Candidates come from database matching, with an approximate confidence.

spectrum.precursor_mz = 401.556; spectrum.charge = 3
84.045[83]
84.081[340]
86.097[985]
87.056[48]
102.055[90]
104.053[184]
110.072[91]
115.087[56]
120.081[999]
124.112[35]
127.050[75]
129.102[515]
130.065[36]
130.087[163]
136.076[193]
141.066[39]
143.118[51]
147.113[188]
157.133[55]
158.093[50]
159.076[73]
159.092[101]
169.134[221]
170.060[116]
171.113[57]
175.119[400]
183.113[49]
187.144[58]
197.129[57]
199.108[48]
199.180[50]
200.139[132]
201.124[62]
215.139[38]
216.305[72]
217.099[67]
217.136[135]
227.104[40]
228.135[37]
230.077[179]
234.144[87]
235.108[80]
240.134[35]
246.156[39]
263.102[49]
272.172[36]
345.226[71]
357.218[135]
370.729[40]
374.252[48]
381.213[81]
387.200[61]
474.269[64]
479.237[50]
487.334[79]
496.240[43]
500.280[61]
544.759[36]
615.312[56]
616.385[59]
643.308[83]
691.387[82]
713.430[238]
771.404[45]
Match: FDNLPELAKR
Estimated probability: 0.99
Share of listed intensity explained: 46%; Bonds covered: 5 of 9; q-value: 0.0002; Source protein: protein-serine/threonine phosphatase (EmuJ_001151300, A0A068YFZ7); Position in protein: 620-629; Species: Echinococcus multilocularis
Fragment annotation: imm. F = 120.081 | imm. L/I = 86.097 | y1 = 175.119 | imm. K-NH3 = 84.081 | y6 = 713.430 | y6++ = 357.218 | imm. E = 102.055 | imm. E-H2O = 84.045 | a2 = 235.108 | y4 = 487.334 | y1-NH3 = 158.093 | b2 = 263.102 | imm. N = 87.056 | y3 = 374.252
Probably mixed in: IMGEKFDFSK (3+, m/z 401.20): y1 = 147.113 | y2 = 234.144 | y3 = 381.213 | y4 = 496.240 | y5 = 643.308 | y6 = 771.404

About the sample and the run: The sample originates from Echinococcus multilocularis. Sample conditions: material: metacestode vesicle tissue; method: nanoLC C18, Q Exactive, data-dependent label-free. Digestion: trypsin. Ion dissociation was performed by HCD.